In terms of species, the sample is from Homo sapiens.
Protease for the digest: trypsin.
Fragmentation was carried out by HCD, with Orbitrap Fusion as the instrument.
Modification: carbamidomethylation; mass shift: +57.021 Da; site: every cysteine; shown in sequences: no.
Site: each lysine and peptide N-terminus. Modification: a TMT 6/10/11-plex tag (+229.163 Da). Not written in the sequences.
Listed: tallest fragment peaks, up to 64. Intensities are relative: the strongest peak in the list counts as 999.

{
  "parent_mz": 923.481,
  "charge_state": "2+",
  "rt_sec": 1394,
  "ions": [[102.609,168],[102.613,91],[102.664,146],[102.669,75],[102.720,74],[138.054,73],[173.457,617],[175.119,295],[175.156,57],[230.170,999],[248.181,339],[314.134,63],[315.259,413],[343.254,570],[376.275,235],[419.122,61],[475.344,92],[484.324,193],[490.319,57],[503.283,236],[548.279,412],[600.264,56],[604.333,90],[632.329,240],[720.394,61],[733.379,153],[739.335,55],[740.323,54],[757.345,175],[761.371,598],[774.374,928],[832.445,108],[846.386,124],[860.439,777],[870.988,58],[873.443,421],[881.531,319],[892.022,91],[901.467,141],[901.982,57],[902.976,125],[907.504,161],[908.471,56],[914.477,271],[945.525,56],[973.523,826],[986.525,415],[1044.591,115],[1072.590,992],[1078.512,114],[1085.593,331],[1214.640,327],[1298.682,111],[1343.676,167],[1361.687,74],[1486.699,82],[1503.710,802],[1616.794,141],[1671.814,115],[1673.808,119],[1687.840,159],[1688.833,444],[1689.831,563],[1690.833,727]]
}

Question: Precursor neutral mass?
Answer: 1844.947 Da, where the mass equals 2 times (m/z − 1.00728).

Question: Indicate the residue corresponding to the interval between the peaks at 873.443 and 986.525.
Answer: The step is 113.082; leucine or isoleucine (L/I) has residue mass 113.084 and matches it.

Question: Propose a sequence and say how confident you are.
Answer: ICEEVIVPESTNAR
P(correct): 99%
Not ruled out: none found

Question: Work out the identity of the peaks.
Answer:
175.119,y1
548.279,y5
774.374,y7
873.443,y8
986.525,y9
1085.593,y10
1214.640,y11
1343.676,y12
1503.710,y13
343.254,b1
503.283,b2
632.329,b3
761.371,b4
860.439,b5
973.523,b6
1072.590,b7
1298.682,b9
757.345,y7-NH3
315.259,a1
604.333,a3
733.379,a4
832.445,a5
945.525,a6
1044.591,a7
914.477,prec-H2O²⁺
314.134,PES internal
419.122,CEE internal
600.264,PESTNA internal
230.170,whole tag